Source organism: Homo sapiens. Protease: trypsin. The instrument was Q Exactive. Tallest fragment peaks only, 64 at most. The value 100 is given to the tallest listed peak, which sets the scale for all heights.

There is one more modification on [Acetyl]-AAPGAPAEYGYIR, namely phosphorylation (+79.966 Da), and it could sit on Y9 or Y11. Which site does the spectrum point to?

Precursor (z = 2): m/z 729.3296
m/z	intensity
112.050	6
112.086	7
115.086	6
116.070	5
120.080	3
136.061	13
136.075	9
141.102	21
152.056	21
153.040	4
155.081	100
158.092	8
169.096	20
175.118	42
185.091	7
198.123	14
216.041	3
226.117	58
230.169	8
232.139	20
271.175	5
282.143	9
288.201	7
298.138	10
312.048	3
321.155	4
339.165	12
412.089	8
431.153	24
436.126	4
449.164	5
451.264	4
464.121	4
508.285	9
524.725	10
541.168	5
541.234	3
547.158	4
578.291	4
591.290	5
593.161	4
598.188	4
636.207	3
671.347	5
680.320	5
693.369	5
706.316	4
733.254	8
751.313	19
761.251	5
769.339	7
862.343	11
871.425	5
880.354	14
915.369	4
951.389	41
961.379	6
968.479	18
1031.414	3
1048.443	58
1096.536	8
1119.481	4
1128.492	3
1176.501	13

The modification sits at Y9, so the peptide is [Acetyl]-AAPGAPAEY[Phospho]GYIR. Modification at Y9 explains y3 at 451.264 and y4 at 508.285; modification at Y11 does not.

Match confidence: high, 99%
Fragment ions:
- imm. R-NH3, 112.086
- imm. Y, 136.075
- y1-NH3, 158.092
- y1, 175.118
- b2, 185.091
- imm. Y(ph), 216.041
- int. APG, 226.117
- y2-NH3, 271.175
- b3, 282.143
- y2, 288.201
- int. PAE, 298.138
- b4-H2O, 321.155
- b4, 339.165
- y3, 451.264
- int. Y[Phospho]GY, 464.121
- y4, 508.285
- y8++, 524.725
- int. PAEY[Phospho], 541.168
- b7, 578.291
- int. EY[Phospho]GY, 593.161
- int. PAEY[Phospho]G, 598.188
- y5, 751.313
- int. PAEY[Phospho]GY, 761.251
- y6-H2O, 862.343
- y6, 880.354
- y7, 951.389
- y8-NH3, 1031.414
- y8, 1048.443
- y9, 1119.481
- y10, 1176.501